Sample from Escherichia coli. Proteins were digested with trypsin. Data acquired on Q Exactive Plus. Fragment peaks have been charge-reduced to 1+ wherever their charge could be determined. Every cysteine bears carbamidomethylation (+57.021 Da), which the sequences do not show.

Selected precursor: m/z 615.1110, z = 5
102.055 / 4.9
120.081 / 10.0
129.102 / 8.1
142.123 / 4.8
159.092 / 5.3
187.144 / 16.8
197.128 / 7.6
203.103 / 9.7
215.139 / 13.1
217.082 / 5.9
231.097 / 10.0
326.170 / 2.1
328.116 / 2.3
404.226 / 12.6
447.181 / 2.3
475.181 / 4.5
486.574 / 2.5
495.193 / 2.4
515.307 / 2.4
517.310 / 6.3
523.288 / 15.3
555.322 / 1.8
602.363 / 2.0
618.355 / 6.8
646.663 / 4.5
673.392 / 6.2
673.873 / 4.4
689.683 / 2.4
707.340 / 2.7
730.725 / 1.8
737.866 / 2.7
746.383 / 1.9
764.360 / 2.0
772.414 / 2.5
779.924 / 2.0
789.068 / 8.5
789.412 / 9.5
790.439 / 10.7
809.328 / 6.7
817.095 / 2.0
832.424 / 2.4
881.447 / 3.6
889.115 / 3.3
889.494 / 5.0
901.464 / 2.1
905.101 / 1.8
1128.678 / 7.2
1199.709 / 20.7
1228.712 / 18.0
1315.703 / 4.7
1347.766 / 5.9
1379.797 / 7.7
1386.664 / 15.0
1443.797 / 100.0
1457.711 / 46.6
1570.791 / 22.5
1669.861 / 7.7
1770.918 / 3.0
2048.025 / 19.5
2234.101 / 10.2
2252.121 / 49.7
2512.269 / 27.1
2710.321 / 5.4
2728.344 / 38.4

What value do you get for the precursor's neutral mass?
Multiplying (m/z − 1.00728) by 5 gives a neutral mass of 3070.519 Da.

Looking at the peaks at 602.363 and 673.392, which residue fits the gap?
With a residue mass of 71.037, alanine (A) matches the gap of 71.029.

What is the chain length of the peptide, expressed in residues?
Length: 26 residues.

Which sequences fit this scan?
ITESEFLWQHNQDPM[Oxidation]AVDKLAEGIRK
Match confidence: almost certain

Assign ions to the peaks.
* 1443.797 = y13
* 2252.121 = y19
* 2728.344 = y23
* 2512.269 = y21
* 1199.709 = y11
* 2048.025 = y18-18
* 187.144 = a2
* 215.139 = b2
* 2234.101 = y19-18
* 120.081 = imm. F
* 231.097 = int TE
* 203.103 = int TE-28
* 789.068 = y20^3
* 129.102 = y1-18
* 1669.861 = y15-17
* 1379.797 = y13-64
* 197.128 = b2-18
* 1128.678 = y10
* 673.392 = y6
* 217.082 = int ES
* 2710.321 = y23-18
* 159.092 = imm. W
* 102.055 = imm. E
* 646.663 = y17^3
* 673.873 = y12^2
* 495.193 = int HNQD
* 515.307 = y9^2
* 326.170 = b3-18
* 602.363 = y5
* 779.924 = y14^2

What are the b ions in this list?
b2.

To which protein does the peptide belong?
Transaldolase B (talB, P0A871), residues 276 to 301.

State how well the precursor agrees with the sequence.
Expected m/z 615.1109; deviation +0.1 ppm.

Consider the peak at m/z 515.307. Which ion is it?
Ion: y9^2. m/z: 515.307. Corresponds to the last 9 residues (DKLAEGIRK), charge 2+.